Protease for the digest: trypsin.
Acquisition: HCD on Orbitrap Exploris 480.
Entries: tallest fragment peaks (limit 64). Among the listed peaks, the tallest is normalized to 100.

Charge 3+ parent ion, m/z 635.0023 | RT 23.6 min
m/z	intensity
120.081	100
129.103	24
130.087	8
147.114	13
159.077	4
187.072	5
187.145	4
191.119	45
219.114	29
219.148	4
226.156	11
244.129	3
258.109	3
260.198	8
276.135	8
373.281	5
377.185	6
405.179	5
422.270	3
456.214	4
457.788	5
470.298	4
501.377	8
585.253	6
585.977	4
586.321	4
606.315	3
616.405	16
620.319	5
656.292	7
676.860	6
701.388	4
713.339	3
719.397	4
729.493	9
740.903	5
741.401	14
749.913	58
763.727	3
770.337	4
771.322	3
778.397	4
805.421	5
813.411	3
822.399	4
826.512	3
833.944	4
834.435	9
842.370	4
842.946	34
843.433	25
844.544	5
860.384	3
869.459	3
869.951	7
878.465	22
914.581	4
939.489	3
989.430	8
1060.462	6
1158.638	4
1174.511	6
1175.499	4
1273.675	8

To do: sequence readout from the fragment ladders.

With m/z 635.0023 and charge 3+, the precursor has a neutral mass of 1901.985 Da.

y series read C-terminus first; origin at water plus a proton (19.018):
y1 147.114: +128.096 = K
y2 260.198: +113.084 = L/I
y3 373.281: +113.083 = L/I
y4 501.377: +128.096 = K
y5 616.405: +115.028 = D
y6 729.493: +113.088 = L/I
y8 914.581: +185.088 = maybe A + N, or G + Q; order not shown
y10 1158.638: +244.057 = maybe D + E; order not shown
y11 1273.675: +115.037 = D
Delta mass, final y ion to intact peptide (MH+): 629.32 = a gap, left open

The b ions, taken from the N-terminus, build up from a proton (1.007):
b2 219.114: +218.107 = maybe A + F; order not shown
b3 276.135: +57.021 = G
b4 405.179: +129.044 = E
b ion 860.384: +455.205 = a gap, left open
b ion 989.430: +129.046 = E
b ion 1060.462: +71.032 = A
b ion 1174.511: +114.049 = N

From b 405.179, y 1273.675 and the neutral mass: 225.15 = maybe K + P; order not shown
From b 860.384, y 1158.638 and the neutral mass: 115.02 = D

From these steps alone: (218.107 Da)GE(225.15 Da)DDEANLDKLLK. Leu and Ile weigh the same, so both are written L.

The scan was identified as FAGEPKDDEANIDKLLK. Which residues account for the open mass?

The gap of 218.107 is FA, calculated 218.106.
The gap of 225.15 is PK, calculated 225.148.
Whole peptide: calculated 1901.973 Da, measured 1901.985.

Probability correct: 99%
Peak labels: Imm-F = 120.081 | y_1-H2O = 129.103 | y_1-NH3 = 130.087 | y_1 = 147.114 | GE-CO internal = 159.077 | GE internal = 187.072 | y_3++ = 187.145 | a_2 = 191.119 | b_2 = 219.114 | PK internal = 226.156 | KD internal = 244.129 | AGE internal = 258.109 | y_2 = 260.198 | b_3 = 276.135 | y_3 = 373.281 | a_4 = 377.185 | b_4 = 405.179 | y_7++ = 422.270 | PKDD internal = 456.214 | y_8++ = 457.788 | IDKL internal = 470.298 | y_4 = 501.377 | PKDDE internal = 585.253 | y_16+++ = 585.977 | y_5 = 616.405 | PKDDEA internal = 656.292 | y_12++ = 701.388 | y_6 = 729.493 | y_13-H2O++ = 740.903 | y_13-NH3++ = 741.401 | y_13++ = 749.913 | y_14-H2O++ = 805.421 | b_15++ = 822.399 | y_7-NH3 = 826.512 | y_15-H2O++ = 833.944 | y_15-NH3++ = 834.435 | b_8-H2O = 842.370 | y_15++ = 842.946 | b_8 = 860.384 | y_16-H2O++ = 869.459 | b_16-H2O++ = 869.951 | y_16++ = 878.465 | y_8 = 914.581 | b_9 = 989.430 | b_10 = 1060.462 | y_10 = 1158.638 | b_11 = 1174.511 | y_11 = 1273.675